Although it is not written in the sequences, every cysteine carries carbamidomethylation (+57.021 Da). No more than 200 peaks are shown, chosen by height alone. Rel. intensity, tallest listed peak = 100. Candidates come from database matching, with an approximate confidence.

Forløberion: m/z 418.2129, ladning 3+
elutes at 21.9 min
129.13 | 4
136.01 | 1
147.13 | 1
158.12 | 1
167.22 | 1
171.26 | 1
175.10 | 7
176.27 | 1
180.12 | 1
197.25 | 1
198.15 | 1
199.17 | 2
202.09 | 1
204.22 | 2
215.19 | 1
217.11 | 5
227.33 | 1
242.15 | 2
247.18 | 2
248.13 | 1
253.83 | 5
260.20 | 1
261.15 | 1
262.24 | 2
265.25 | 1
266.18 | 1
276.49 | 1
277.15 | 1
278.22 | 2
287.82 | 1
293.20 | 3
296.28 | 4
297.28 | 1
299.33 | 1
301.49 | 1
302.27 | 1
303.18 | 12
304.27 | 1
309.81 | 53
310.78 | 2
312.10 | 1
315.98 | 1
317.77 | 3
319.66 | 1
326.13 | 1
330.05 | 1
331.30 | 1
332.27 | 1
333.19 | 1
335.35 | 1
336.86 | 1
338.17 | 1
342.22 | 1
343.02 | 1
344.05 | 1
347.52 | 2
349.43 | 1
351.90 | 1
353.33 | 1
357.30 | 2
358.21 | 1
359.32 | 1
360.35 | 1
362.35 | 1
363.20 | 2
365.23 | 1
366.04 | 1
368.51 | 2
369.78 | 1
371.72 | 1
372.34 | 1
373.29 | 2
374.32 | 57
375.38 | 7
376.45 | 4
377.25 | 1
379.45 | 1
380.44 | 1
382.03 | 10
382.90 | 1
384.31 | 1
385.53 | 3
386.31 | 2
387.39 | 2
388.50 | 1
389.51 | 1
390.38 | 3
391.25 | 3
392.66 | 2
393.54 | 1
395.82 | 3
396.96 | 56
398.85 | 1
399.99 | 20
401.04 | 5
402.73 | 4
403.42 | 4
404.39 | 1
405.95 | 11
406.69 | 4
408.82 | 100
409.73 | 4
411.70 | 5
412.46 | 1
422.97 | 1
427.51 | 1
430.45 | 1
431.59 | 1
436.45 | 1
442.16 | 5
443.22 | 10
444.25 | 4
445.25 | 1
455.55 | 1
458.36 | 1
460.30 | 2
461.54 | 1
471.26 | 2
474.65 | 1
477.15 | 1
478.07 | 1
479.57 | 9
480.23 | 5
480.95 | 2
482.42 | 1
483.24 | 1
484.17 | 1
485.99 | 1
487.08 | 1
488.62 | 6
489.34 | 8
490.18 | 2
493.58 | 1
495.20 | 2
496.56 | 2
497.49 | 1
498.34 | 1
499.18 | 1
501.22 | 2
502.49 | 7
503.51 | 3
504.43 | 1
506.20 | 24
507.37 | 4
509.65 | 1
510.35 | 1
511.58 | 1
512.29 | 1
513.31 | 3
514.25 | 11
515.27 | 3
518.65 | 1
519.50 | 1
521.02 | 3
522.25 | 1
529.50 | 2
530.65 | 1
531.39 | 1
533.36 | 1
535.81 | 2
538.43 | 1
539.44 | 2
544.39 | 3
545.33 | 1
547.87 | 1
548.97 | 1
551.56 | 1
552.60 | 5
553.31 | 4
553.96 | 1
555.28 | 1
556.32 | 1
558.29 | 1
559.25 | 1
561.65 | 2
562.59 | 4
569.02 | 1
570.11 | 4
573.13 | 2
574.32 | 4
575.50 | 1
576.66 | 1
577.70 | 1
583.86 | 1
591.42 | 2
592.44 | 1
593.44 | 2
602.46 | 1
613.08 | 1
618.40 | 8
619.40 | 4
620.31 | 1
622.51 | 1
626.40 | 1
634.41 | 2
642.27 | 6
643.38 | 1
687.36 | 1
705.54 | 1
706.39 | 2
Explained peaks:
309.81	y2 or b5++
374.32	y6++ or b6++
408.82	y3
409.73	y3 isotope
479.57	y8-H2O++
506.20	y4
507.37	y4 isotope
Interpretation: M[Oxidation]ENDIKPVYK - confident
Chemical formula: C55H89N13O18S; Theoretical neutral mass: 1251.6169 Da; Mass error: -0.0 ppm; Intensity explained: 35%; Bond coverage: 2 of 9; Protein match: Carbamoyl phosphate synthase large chain (carB, A6QGA4); Precursor neutral mass: 1251.617 Da

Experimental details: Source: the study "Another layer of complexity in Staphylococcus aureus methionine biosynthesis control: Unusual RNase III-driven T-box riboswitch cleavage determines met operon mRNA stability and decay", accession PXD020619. The material is from Staphylococcus aureus subsp. aureus str. Newman. Experimental condition: strain: Newman; material: cells; medium: chemically defined medium without methionine; treatment: methionine addition after methionine deprivation; dose: 10 mM methionine; time: 60 min after methionine addition; method: Orbitrap Elite, label-free. Enzyme: trypsin. Fragmentation technique: CID. Fragment tolerance: 0.5 m/z.